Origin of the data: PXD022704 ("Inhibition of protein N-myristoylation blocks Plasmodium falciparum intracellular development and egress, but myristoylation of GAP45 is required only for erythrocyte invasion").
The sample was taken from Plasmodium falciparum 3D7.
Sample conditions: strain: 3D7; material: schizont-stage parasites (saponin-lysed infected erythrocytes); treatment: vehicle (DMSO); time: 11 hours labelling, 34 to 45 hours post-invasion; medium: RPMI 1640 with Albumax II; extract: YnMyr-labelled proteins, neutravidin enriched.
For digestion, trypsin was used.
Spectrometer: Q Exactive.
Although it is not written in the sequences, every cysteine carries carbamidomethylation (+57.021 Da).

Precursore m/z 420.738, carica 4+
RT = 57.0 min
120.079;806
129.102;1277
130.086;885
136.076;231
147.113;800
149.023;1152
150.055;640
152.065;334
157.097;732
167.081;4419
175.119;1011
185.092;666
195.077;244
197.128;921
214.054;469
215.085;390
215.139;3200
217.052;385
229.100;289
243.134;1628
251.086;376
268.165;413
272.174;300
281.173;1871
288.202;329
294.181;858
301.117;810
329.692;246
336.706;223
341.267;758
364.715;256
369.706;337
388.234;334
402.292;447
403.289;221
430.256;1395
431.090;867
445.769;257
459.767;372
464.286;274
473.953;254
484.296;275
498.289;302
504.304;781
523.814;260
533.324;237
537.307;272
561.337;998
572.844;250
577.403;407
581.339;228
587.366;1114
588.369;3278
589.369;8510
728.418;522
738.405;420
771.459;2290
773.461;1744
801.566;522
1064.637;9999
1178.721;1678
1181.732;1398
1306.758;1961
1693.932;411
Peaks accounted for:
ion	m/z
y1	147.113
y2	294.181
y4	464.286
y5	561.337
y5 2+	281.173
y8 2+	484.296
y9	1064.637
y10 2+	589.369
y11	1306.758
y12 3+	473.953
y1-H2O	129.102
y1-NH3	130.086
internal PGL	268.165
internal PLRH	504.304
immonium F	120.079
Peptide call: EMIELPLRHPGLFK (99%)
Modifications: none; Chemical formula: C78H126N20O19S; Calculated mass: 1678.9229 Da; Matched intensity: 43%; Bonds covered: 9 of 13; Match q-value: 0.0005; Protein match: Cell division cycle protein 48 homologue, putative (PF3D7_0619400, C6KT34); Stretches of unproven order: E1-M2, L7-H9, G11-L12